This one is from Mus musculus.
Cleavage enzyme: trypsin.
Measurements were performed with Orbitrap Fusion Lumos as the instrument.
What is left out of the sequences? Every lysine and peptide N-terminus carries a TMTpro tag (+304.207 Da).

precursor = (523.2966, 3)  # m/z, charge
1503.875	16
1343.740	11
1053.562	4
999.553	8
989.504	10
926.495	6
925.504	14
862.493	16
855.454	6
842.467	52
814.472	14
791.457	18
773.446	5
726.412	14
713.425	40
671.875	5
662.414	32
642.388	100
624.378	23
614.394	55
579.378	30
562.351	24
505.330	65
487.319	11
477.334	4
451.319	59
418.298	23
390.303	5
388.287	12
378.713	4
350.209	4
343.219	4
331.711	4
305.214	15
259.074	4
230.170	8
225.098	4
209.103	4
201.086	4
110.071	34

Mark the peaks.
110.071 [H immonium], 201.086 [internal-AE], 209.103 [internal-HA], 225.098 [internal-SH], 305.214 [whole tag], 390.303 [a1], 418.298 [b1], 451.319 [y1], 477.334 [a2], 487.319 [b2-18], 505.330 [b2], 562.351 [y2-17], 579.378 [y2], 614.394 [a3], 624.378 [b3-18], 642.388 [b3], 662.414 [y3-64], 713.425 [b4], 726.412 [y3], 791.457 [y4-64], 814.472 [a5], 842.467 [b5], 855.454 [y4], 862.493 [y5-64], 925.504 [b6-64], 926.495 [y5], 989.504 [b6], 999.553 [y6-64], 1053.562 [b7-64]

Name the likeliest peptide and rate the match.
LSHAEM[+15.9949]QK
How sure: secure
Runners-up: none in contention

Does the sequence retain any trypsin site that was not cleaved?
Zero.

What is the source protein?
Cardiomyopathy-associated protein 5 (Cmya5, Q70KF4), residues 2799 to 2806.

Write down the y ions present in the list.
y1, y2, y3, y4 and y5.